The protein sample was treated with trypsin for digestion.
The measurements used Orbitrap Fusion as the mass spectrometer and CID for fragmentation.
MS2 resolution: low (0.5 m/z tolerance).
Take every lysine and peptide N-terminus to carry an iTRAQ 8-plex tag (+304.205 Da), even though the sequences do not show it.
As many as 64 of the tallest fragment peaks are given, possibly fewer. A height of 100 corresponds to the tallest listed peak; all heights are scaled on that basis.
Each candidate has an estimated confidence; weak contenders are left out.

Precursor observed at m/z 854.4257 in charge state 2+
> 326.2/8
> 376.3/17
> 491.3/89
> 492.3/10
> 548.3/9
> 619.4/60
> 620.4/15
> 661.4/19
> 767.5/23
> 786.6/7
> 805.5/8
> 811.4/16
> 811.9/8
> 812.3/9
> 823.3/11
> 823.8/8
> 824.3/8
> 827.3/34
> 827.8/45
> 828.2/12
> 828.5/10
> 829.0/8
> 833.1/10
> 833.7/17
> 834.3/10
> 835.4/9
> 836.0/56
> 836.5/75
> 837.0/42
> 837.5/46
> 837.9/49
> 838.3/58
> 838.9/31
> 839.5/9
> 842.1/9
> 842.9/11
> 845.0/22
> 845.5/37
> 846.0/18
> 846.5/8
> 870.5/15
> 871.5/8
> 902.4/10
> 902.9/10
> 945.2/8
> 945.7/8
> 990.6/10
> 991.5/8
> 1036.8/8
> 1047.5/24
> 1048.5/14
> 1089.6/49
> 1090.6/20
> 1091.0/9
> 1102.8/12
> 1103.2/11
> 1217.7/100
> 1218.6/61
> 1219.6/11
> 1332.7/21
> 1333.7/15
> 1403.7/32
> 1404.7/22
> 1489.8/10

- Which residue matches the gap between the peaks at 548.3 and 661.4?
  Delta = 113.1; match: leucine or isoleucine (L/I) (residue mass 113.1).

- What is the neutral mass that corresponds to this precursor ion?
  1706.837 Da, where the mass equals 2 times (m/z − 1.00728).

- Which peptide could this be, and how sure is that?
  ADGLGGQADLMAER
Assignment confidence: 98%

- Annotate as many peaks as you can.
  376.3  b1
491.3  b2
492.3  b2 13C
548.3  b3
619.4  y5
620.4  y5 13C
661.4  b4
805.5  y7
845.5  prec-H2O^2
990.6  y9
991.5  y9 13C
1047.5  y10
1048.5  y10 13C
1089.6  b9
1090.6  b9 13C
1217.7  y12
1218.6  y12 13C
1332.7  y13

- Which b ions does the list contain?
  b1, b2, b3, b4 and b9.

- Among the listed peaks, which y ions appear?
  y5, y7, y9, y10, y12 and y13.